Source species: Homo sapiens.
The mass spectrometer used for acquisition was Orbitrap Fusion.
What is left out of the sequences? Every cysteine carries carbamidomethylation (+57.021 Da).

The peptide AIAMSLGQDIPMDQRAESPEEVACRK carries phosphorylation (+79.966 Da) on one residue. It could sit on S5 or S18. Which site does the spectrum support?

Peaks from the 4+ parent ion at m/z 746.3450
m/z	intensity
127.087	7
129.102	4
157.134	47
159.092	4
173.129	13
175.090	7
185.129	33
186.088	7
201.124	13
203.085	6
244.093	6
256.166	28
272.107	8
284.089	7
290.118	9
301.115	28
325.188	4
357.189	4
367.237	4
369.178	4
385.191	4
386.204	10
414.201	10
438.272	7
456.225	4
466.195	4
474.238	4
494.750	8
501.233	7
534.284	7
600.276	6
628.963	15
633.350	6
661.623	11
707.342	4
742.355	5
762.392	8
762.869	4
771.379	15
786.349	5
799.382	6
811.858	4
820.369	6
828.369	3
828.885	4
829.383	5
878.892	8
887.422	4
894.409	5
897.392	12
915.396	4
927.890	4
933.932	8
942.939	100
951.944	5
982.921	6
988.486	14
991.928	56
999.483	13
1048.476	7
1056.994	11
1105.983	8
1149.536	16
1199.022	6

Evidence: y16^3 at 661.623, y16^2 at 991.928 and y18^2 at 1105.983. Fits S18. Does not fit S5. The answer is S18, corresponding to AIAMSLGQDIPMDQRAES(+79.97)PEEVACRK.

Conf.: almost certain, 99%
Matched peaks: y16-H3PO4^2 (942.939), y16^2 (991.928), a2 (157.134), b2 (185.129), b3 (256.166), int(GQD) (301.115), y20-H3PO4^2 (1149.536), y13-H3PO4^2 (771.379), y8 (988.486), y17-H3PO4^2 (999.483), int(SL-CO) (173.129), int(SL) (201.124), y18-H3PO4^2 (1056.994), y16^3 (661.623), int(SLGQ) (386.204), int(LGQD) (414.201), int(AMS) (290.118), int(AMS-H2O) (272.107), y6 (762.392), y8^2 (494.750), y18^2 (1105.983), int(AM-CO) (175.090), y4 (534.284), int(GQ) (186.088), y17^2 (1048.476), int(QD) (244.093), int(AM) (203.085), y13^2 (820.369), y16-H2O^2 (982.921), y5 (633.350), y15-H3PO4^2 (894.409), y14-H3PO4^2 M+1 (829.383), b9 (887.422), b5 (474.238), y1-H2O (129.102), b5-H2O (456.225), y12-H3PO4^2 (707.342), y13-NH3^2 (811.858), int(RAE) (357.189), y14-H3PO4^2 (828.885)